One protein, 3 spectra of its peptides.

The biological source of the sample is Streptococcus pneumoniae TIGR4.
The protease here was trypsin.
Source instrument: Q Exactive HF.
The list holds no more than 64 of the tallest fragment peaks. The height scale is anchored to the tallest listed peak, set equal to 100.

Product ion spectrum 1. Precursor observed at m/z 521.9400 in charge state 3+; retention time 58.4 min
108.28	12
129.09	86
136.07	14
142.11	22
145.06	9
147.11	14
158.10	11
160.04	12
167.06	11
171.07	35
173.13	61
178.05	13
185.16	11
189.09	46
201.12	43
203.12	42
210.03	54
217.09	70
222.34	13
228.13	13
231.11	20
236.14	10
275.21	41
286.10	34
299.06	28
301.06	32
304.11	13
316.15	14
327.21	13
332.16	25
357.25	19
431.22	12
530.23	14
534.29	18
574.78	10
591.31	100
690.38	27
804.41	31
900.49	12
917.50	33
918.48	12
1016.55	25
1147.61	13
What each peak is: 147.11 y1, 189.09 a2, 275.21 y2, 286.10 b3-H2O, 304.11 b3, 316.15 internal-DSI, 530.23 b5-H2O, 534.29 y5, 591.31 y6, 690.38 y7, 804.41 y8, 900.49 y9-NH3, 917.50 y9, 1147.61 y11
Interpretation: TDSIMVLNVGGSDKK
Confidence: almost certain

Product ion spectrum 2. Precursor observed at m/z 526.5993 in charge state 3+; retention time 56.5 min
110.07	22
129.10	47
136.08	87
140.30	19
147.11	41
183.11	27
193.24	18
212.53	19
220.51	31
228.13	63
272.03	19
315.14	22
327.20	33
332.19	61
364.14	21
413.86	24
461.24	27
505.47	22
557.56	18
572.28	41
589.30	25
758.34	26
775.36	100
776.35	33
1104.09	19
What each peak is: 129.10 y1-H2O, 136.08 Y immonium, 147.11 y1, 228.13 b2, 327.20 b3, 332.19 y3, 461.24 y4, 572.28 y5-NH3, 589.30 y5, 758.34 y7-NH3, 775.36 y7
Interpretation: LNVAYELGEQEGQK
Confidence: almost certain

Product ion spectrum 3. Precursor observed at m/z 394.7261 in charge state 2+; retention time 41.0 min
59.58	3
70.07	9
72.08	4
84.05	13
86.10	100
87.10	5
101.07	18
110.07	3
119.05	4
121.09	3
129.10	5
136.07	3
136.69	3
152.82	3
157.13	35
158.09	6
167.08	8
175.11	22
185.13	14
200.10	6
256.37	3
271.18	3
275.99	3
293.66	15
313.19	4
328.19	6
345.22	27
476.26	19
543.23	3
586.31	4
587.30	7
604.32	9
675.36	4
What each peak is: 86.10 L/I immonium, 87.10 L/I immonium+i, 101.07 Q immonium, 157.13 a2, 158.09 y1-NH3, 185.13 b2, 200.10 internal-AQ, 271.18 y2-NH3, 313.19 b3, 345.22 y3, 476.26 y4, 587.30 y5-NH3, 604.32 y5, 675.36 y6
Interpretation: LAQMGLR
Confidence: almost certain

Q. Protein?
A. Regulatory protein MsrR (SP_1368, A0A0H2UQH2).

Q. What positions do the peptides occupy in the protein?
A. TDSIMVLNVGGSDKK (164-178), LNVAYELGEQEGQK (209-222), LAQMGLR (418-424).

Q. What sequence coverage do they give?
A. 8% of the sequence (36 out of 424 residues).